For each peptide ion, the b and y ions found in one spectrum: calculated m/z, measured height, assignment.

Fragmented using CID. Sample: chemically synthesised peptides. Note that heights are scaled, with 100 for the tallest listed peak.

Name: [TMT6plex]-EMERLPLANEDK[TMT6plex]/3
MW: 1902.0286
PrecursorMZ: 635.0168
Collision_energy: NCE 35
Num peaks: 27
359.213 8 b1
376.276 44 y1
388.202 19 b4 2+
444.744 4 b5 2+
490.253 7 b2
491.303 21 y2
493.271 4 b6 2+
508.285 6 y7 2+
549.813 11 b7 2+
564.827 2 y8 2+
585.331 8 b8 2+
619.296 12 b3
620.345 18 y3
642.877 14 y9 2+
707.399 25 y10 2+
734.388 18 y4
764.387 100 b11 2+
772.919 42 y11 2+
775.397 5 b4
805.425 16 y5
888.481 4 b5
918.509 4 y6
1015.562 12 y7
1098.618 2 b7
1128.646 4 y8
1169.655 4 b8
1527.767 1 b11

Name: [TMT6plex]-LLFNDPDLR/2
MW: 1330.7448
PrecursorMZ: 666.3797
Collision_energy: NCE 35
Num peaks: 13
288.203 29 y2
343.254 4 b1
456.338 4 b2
500.283 85 y4
603.407 3 b3
615.310 1 y5
717.450 2 b4
729.353 1 y6
832.477 100 b5
876.421 2 y7
989.505 4 y8
1044.556 18 b7
1157.640 2 b8

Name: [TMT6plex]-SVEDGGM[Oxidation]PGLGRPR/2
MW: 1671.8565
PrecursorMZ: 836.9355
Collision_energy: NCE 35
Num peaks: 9
545.313 8 b3
660.340 100 b4
717.362 4 b5
749.880 8 b13 2+
752.453 8 y7
774.383 8 b6
921.419 4 b7
1013.531 54 y10
1128.558 4 y11

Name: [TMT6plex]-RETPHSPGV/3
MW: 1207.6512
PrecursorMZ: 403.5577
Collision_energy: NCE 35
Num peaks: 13
175.108 1 y2
248.629 1 y5 2+
258.161 2 b2 2+
272.160 37 y3
308.684 2 b3 2+
357.211 1 b4 2+
359.193 16 y4
386.271 33 b1
412.201 7 y8 2+
425.740 42 b5 2+
469.256 100 b6 2+
517.783 3 b7 2+
546.293 33 b8 2+

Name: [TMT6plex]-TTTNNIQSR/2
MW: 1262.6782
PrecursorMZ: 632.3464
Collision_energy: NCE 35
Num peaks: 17
262.151 5 y2
331.218 11 b1
390.210 11 y3
416.717 5 y7 2+
432.266 16 b2
467.241 21 y8 2+
503.294 26 y4
533.313 21 b3
617.337 100 y5
647.356 5 b4
731.379 11 y6
761.399 26 b5
832.427 11 y7
874.483 26 b6
933.475 26 y8
1002.542 16 b7
1089.574 32 b8